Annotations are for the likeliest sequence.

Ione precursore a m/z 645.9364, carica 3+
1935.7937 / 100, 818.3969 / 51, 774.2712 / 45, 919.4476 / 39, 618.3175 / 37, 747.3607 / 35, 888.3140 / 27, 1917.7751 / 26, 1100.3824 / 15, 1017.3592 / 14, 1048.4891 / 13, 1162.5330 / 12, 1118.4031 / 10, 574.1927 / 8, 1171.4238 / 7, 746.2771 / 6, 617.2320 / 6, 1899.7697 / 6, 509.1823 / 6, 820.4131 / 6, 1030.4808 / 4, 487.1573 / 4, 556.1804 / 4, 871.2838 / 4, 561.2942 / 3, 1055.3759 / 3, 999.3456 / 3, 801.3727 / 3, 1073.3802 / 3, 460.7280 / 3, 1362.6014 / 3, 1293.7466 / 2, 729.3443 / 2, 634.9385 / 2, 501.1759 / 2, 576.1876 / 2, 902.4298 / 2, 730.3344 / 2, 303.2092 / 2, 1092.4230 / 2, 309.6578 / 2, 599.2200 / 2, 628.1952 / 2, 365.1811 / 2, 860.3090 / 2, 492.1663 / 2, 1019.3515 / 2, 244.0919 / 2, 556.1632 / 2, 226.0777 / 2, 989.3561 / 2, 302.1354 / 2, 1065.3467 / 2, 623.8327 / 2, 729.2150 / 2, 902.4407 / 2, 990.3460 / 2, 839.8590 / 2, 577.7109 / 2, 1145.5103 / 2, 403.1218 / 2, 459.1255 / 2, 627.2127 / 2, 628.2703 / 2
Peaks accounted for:
m/z 1935.7937: precursor
m/z 818.3969: y7
m/z 774.2712: b7
m/z 919.4476: y8
m/z 618.3175: y5
m/z 747.3607: y6
m/z 888.3140: b8
m/z 1100.3824: b10-H2O
m/z 1017.3592: b9
m/z 1048.4891: y9
m/z 1162.5330: y10
m/z 1118.4031: b10
m/z 574.1927: b5
m/z 1171.4238: b11-H2O
m/z 746.2771: a7
m/z 1030.4808: y9-H2O
m/z 487.1573: b4
m/z 556.1804: b5-H2O
m/z 871.2838: b8-NH3
m/z 561.2942: y4
m/z 999.3456: b9-H2O
m/z 801.3727: y7-NH3
m/z 1362.6014: y12
m/z 729.3443: y6-H2O
m/z 902.4298: y8-NH3
m/z 730.3344: y6-NH3
m/z 303.2092: y2
m/z 309.6578: y5²⁺
m/z 628.1952: b6-NH3
m/z 365.1811: y6-H2O²⁺
m/z 244.0919: EN internal
m/z 989.3561: a9
m/z 302.1354: ETA internal
m/z 1145.5103: y10-NH3
m/z 627.2127: b6-H2O
First choice: M(ox)QND(-h2o)SAENETAEGEEKR
Est. probability: 0.55
Close rivals: M(ox)QNDS(-h2o)AENETAEGEEKR (prob. 0.20); another sequence or form (prob. 0.25)

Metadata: The sample was sourced from Mus musculus. Conditions of this sample: material: sperm from caudal epididymis; time: 8 weeks old; multiplexed genotypes: Tmem232 knockout and wild type. Protease for the digest: trypsin. The peptides were measured on timsTOF Pro. These are deconvoluted peaks, so an ion of higher charge, the precursor included, can appear at its 1+ m/z.